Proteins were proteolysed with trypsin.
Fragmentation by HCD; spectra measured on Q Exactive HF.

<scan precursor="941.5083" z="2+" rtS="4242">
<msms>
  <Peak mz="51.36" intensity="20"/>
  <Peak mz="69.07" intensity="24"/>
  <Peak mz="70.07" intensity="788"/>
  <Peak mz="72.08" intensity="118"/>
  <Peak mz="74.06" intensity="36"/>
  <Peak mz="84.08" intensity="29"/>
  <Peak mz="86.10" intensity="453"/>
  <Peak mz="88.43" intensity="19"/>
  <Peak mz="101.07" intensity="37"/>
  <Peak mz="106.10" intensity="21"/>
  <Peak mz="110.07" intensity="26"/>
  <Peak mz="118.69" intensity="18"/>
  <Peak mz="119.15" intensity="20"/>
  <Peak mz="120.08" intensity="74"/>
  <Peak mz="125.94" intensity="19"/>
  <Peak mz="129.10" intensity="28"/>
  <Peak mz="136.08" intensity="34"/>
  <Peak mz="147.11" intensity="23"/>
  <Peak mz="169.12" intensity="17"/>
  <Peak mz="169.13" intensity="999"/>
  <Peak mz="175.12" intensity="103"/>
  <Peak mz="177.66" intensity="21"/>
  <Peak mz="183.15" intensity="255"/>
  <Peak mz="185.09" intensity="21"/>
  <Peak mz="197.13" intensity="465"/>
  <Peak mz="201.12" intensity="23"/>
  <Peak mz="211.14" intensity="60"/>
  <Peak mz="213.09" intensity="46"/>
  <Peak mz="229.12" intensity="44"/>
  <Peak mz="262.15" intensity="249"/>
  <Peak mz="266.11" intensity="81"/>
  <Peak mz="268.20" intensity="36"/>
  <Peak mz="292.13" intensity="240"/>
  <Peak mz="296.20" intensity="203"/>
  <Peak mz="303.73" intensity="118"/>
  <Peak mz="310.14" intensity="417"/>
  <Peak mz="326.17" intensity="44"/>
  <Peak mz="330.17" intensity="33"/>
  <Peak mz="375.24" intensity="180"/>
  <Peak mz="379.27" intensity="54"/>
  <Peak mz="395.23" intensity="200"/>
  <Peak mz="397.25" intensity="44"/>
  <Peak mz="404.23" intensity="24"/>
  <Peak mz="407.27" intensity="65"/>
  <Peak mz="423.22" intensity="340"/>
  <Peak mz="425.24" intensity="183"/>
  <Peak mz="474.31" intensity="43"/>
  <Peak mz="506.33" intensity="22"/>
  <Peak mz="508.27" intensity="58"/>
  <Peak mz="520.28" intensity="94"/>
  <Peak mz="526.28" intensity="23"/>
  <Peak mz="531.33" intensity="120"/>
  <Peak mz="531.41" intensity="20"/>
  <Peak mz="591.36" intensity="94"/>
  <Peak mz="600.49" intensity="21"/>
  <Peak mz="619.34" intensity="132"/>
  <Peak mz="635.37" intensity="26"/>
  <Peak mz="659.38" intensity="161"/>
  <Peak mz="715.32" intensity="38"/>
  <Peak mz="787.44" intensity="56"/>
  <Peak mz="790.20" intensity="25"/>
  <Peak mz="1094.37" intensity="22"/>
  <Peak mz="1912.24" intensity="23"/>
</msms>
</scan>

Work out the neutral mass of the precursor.
M = (m/z − 1.00728) × 2 = 1881.002 Da.

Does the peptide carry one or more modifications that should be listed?
Yes, specifically cyclisation to pyroglutamate on the N-terminus.

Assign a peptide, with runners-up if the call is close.
(-17.03)-QTPLPVVETFQGAGVISR
Match confidence: 0.99

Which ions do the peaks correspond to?
  70.07 imm. P
  72.08 imm. V
  74.06 imm. T
  86.10 imm. L/I
  101.07 imm. Q
  120.08 imm. F
  169.13 int(PV-CO)
  175.12 y1
  183.15 int(PL-CO)
  185.09 a2
  197.13 int(PV)
  201.12 int(IS)
  211.14 int(PL)
  213.09 b2
  229.12 int(VE)
  262.15 y2
  292.13 b3-H2O
  296.20 int(PVV)
  310.14 b3
  330.17 int(VET)
  375.24 y3
  395.23 a4
  407.27 int(PLPV)
  423.22 b4
  425.24 int(PVVE)
  474.31 y4
  520.28 b5
  526.28 int(PVVET)
  531.33 y5
  619.34 b6
  659.38 y7
  787.44 y8